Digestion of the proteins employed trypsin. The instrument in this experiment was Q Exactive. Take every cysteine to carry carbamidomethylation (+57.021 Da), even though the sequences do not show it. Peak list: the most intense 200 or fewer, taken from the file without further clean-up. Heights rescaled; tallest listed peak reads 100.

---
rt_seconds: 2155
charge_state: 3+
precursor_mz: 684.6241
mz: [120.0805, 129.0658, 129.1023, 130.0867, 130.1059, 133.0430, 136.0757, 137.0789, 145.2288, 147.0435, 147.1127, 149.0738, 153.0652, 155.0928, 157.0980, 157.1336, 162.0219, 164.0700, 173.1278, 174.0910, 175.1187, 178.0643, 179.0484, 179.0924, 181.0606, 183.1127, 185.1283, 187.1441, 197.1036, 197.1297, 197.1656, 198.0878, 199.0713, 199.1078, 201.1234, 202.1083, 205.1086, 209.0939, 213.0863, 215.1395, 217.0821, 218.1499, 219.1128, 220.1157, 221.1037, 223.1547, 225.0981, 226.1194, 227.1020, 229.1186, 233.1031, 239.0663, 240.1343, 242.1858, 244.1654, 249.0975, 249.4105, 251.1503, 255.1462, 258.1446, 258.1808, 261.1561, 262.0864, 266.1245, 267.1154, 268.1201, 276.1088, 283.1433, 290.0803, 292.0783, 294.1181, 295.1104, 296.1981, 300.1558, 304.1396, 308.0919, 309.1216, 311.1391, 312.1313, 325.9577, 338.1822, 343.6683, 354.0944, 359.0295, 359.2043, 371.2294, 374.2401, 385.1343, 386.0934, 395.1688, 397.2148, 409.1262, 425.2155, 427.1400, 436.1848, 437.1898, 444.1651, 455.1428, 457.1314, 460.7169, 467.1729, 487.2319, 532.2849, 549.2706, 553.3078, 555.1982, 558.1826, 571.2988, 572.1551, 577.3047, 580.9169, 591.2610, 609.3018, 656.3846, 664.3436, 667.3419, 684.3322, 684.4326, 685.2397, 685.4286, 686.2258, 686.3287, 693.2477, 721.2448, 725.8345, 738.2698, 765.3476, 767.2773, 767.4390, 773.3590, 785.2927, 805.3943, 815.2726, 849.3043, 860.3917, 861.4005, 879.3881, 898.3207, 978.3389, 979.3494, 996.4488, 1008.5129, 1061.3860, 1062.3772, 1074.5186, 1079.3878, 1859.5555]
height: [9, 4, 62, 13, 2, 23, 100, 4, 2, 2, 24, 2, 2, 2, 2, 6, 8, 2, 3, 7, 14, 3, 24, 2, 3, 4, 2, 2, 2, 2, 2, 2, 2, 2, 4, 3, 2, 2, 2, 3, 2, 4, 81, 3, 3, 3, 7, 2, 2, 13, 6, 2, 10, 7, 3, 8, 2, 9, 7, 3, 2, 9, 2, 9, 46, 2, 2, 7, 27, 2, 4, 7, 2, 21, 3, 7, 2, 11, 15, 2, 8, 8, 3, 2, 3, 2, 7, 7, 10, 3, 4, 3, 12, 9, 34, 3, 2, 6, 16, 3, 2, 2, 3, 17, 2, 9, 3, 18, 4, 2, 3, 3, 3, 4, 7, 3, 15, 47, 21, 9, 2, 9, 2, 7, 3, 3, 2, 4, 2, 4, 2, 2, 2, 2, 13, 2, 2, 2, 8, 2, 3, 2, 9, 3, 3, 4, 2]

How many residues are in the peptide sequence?
16 residues.

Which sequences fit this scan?
1. YMCEHQETISSHLKEC (prob. 0.99)

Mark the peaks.
136.0757 → imm. Y
267.1154 → a2
436.1848 → y3
290.0803 → y2-H2O
179.0484 → y1
133.0430 → imm. C(cam)
549.2706 → y4
312.1313 → internal SSH
860.3917 → y7
425.2155 → internal ISSH
427.1400 → a3
686.3287 → y5
1061.3860 → b8-H2O
555.1982 → internal CEHQ
343.6683 → y5 2+
978.3389 → b7
338.1822 → internal SHL
721.2448 → b5
295.1104 → b2
308.0919 → y2
455.1428 → b3
137.0789 → imm. Y isotope
773.3590 → y6
1079.3878 → b8
294.1181 → internal SSH-H2O
395.1688 → internal EHQ
437.1898 → y3 isotope
558.1826 → internal MCEH
1074.5186 → y9
725.8345 → y12-H2O 2+
268.1201 → a2 isotope
861.4005 → y7 isotope
879.3881 → y14 2+
849.3043 → b6
693.2477 → a5
979.3494 → b7 isotope
371.2294 → internal LKE

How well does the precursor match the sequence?
Calc. m/z 684.6255, error -2.1 ppm.

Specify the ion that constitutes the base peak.
m/z 136.0757 is due to imm. Y, that is, the immonium ion of tyrosine.

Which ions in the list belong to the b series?
b2, b3, b5, b6, b7 and b8.